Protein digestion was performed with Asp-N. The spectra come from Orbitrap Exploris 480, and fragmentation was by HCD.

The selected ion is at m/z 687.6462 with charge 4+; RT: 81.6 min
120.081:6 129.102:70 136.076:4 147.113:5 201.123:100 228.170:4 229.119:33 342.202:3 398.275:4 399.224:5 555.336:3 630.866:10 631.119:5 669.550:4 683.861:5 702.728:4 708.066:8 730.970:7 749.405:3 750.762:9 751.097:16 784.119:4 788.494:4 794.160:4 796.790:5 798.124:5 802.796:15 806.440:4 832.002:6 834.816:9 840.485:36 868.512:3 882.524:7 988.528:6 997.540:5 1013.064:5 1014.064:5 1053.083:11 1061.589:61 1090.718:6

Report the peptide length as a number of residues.
Length: 24 residues.

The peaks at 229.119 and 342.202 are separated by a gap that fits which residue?
Difference 113.083, in line with leucine or isoleucine (L/I) (residue mass 113.084).

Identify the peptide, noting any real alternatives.
DILGVKPTC(cam)TSDELKKAYRKLALK
Est. probability: 99%
Could also be: -

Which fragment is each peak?
y1-H2O: 129.102
imm Y: 136.076
y1: 147.113
a2: 201.123
VK internal: 228.170
b2: 229.119
b3: 342.202
LGVK internal: 398.275
b4: 399.224
y18+++: 708.066
y12++: 730.970
y19+++: 750.762
y19+++ isotope: 751.097
y21+++: 802.796
b21+++: 806.440
y14++: 832.002
y22+++: 840.485
y15++: 882.524
y17++: 1013.064
y18-NH3++: 1053.083
y18++: 1061.589
y9: 1090.718